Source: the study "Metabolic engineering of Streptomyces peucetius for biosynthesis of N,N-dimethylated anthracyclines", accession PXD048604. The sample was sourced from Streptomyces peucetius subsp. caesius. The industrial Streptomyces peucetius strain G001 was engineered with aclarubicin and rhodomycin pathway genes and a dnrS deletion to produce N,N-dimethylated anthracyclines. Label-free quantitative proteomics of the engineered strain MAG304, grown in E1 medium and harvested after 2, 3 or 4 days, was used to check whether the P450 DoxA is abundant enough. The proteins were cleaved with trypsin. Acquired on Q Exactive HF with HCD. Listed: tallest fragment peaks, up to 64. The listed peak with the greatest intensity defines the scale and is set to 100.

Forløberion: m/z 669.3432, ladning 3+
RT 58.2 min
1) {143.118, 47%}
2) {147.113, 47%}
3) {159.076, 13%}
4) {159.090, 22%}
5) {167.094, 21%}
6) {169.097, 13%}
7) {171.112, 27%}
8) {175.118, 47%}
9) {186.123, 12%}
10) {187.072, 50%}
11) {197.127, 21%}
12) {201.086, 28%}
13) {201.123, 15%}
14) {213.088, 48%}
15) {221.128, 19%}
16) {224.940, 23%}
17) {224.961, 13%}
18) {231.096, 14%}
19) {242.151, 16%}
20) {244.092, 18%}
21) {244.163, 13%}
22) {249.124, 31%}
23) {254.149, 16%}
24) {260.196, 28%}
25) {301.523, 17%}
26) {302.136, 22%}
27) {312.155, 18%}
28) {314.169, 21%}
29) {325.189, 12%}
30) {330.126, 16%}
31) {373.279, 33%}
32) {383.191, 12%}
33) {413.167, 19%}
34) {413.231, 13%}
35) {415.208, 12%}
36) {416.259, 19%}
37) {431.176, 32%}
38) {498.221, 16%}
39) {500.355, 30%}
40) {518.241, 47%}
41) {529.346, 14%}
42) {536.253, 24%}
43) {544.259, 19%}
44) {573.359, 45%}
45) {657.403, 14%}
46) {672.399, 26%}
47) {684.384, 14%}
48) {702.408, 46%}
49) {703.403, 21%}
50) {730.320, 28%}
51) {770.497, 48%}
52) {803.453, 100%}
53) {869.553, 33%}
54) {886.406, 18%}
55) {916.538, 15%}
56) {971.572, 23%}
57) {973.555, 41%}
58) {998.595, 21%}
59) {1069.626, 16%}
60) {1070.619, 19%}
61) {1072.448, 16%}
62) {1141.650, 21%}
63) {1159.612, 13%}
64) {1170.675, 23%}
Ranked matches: {"EFKMPDVGEGLTEAEILK": "high, 99%"}
Modifications: none
Calculated mass: 2005.0078 Da
Precursor mass error: -0.0 ppm
Matched intensity: 42%
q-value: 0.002
Source protein: Dihydrolipoamide acetyltransferase component of pyruvate dehydrogenase complex (OGH68_18975, A0ABY6I8K5)
Location: 11-28
Species: Streptomyces peucetius
Measured neutral mass: 2005.008 Da
Peaks accounted for: 147.113 [y1]; 260.196 [y2]; 373.279 [y3]; 573.359 [y5]; 702.408 [y6]; 803.453 [y7]; 916.538 [y8]; 973.555 [y9]; 1159.612 [y11]; 536.253 [b4]; 684.384 [y6-H2O]; 518.241 [b4-H2O]; 730.320 [b6-H2O]; 886.406 [b8-H2O]; 249.124 [a2]; 244.092 [internal GEG]; 302.136 [internal TEA]; 312.155 [internal PDV]; 314.169 [internal AEI]; 330.126 [internal EAE]; 431.176 [internal TEAE]; 498.221 [internal PDVGE]